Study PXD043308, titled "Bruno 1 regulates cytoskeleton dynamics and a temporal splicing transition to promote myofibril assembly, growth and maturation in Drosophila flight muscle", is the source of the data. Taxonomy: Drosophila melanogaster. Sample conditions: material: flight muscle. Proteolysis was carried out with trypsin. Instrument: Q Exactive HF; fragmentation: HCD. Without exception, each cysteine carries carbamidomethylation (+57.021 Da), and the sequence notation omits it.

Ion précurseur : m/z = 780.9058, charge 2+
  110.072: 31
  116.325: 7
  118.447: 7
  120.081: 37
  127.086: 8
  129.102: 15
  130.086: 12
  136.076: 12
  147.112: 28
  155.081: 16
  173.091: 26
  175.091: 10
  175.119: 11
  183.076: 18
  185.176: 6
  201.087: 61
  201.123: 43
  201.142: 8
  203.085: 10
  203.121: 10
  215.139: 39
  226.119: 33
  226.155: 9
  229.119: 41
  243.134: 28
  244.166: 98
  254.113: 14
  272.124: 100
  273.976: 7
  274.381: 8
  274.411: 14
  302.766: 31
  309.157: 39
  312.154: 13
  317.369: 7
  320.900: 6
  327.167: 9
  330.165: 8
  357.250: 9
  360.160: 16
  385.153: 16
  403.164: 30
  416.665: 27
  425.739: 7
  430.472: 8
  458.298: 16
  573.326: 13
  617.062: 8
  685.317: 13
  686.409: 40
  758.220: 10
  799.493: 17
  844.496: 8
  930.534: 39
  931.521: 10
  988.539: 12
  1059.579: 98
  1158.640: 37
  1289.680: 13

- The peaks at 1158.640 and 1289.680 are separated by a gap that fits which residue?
  The spacing of 131.040 matches methionine (M), whose residue mass is 131.040.

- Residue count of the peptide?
  Residue count: 14.

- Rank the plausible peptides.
  1. EAAMVEMLLDTLPK	high, 99%

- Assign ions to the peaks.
  272.12: b3 | 244.17: y2 | 1059.58: y9 | 201.09: b2 | 201.12: internal-VE-CO | 229.12: internal-VE | 686.41: y6 | 215.14: internal-TL | 930.53: y8 | 1158.64: y10 | 403.16: b4 | 147.11: y1 | 173.09: a2 | 183.08: b2-H2O | 799.49: y7 | 385.15: b4-H2O | 458.30: y4 | 360.16: internal-MVE | 129.10: y1-H2O | 254.11: b3-H2O | 573.33: y5 | 312.15: internal-LDT-H2O | 1289.68: y11 | 130.09: y1-NH3 | 175.09: internal-AM-CO | 203.09: internal-AM | 357.25: y3 | 226.16: y2-H2O | 330.17: internal-LDT

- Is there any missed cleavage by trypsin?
  No, none.

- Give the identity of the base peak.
  The ion observed at m/z 272.124 is b3. It represents the first 3 residues (EAA), charge 1+.

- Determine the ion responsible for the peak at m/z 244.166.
  The identity of the m/z 244.166 peak is y2: the last 2 residues (PK), charge 1+.